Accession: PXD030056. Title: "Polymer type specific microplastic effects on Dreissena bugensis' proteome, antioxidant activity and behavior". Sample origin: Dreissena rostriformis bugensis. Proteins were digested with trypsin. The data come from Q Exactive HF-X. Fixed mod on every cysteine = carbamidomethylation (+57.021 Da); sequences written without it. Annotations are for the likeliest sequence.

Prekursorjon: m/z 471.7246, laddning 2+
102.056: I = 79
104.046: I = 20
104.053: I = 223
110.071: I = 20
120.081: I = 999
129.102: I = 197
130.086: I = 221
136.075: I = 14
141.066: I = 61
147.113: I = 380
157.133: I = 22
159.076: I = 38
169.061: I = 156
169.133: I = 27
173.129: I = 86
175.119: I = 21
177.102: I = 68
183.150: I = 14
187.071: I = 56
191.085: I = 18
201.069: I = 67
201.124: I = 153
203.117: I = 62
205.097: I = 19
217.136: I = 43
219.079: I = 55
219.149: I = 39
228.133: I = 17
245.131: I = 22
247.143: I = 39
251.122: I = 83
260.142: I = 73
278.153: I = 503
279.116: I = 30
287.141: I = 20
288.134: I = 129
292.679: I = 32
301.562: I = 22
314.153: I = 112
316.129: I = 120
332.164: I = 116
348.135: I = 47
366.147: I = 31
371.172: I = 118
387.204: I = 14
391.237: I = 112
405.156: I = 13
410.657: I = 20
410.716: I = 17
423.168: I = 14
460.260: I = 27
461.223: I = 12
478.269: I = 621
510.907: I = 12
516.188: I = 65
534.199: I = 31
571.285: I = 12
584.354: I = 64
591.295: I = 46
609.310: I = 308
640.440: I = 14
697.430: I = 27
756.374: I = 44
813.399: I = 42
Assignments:
147.113	y1
278.153	y2
391.237	y3
478.269	y4
609.310	y5
756.374	y6
813.399	y7
187.071	b2
129.102	y1-H2O
130.086	y1-NH3
260.142	y2-H2O
460.260	y4-H2O
591.295	y5-H2O
169.061	b2-H2O
316.129	b3-H2O
534.199	b5-H2O
102.056	a1
159.076	a2
173.129	SL-CO internal
177.102	GF-CO internal
191.085	MS-CO internal
201.069	MS-H2O internal
201.124	SL internal
205.097	GF internal
217.136	LM-CO internal
219.079	MS internal
245.131	LM internal
251.122	FM-CO internal
279.116	FM internal
314.153	MSL-H2O internal
332.164	MSL internal
348.135	FMS-H2O internal
366.147	FMS internal
423.168	GFMS internal
104.053	imm M
120.081	imm F
ID: EGFMSLMK, 99%
Modified residues: none
Formula: C41H67N9O12S2
Error: -0.4 ppm
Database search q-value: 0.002
From protein: ADP/ATP translocase (DPMN_023716, A0A9D4RBM8)
Specificity: one end was not made by the enzyme